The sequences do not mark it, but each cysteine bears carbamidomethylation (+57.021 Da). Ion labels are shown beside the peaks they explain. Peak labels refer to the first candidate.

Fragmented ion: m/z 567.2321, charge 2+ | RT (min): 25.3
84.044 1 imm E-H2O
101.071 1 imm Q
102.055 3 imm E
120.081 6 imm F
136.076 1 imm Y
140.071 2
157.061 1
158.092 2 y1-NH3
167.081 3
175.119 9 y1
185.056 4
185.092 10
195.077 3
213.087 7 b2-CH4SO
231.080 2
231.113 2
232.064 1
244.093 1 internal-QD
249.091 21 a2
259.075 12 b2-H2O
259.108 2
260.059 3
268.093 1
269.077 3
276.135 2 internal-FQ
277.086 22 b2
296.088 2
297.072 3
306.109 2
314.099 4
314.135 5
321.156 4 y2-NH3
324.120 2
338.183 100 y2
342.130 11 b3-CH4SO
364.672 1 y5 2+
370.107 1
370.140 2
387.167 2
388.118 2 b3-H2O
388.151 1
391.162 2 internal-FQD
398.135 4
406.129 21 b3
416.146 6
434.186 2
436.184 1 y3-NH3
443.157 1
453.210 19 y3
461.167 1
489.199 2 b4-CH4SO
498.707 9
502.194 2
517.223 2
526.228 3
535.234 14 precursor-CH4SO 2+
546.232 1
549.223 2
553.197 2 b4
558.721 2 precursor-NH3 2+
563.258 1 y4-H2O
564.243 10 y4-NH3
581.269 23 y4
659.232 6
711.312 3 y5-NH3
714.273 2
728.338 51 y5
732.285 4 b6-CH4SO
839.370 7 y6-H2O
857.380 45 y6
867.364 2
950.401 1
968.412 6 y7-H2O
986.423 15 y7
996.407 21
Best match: M[+15.9949]EEFQDYR
Conf.: firm, 99%
Mods: oxidation on M1
Monoisotopic mass: 1132.4495 Da
Mass error: +0.1 ppm
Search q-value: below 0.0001

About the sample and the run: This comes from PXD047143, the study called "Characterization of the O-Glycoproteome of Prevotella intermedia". Source organism: Prevotella intermedia ATCC 25611 = DSM 20706. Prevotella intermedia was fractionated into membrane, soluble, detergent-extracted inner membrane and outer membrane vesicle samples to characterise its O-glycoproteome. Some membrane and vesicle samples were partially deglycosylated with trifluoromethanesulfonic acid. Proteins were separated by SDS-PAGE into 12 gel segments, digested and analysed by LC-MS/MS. Recorded for this sample: strain: ATCC 25611. The enzyme used for digestion was trypsin. MS used: Orbitrap Fusion Lumos.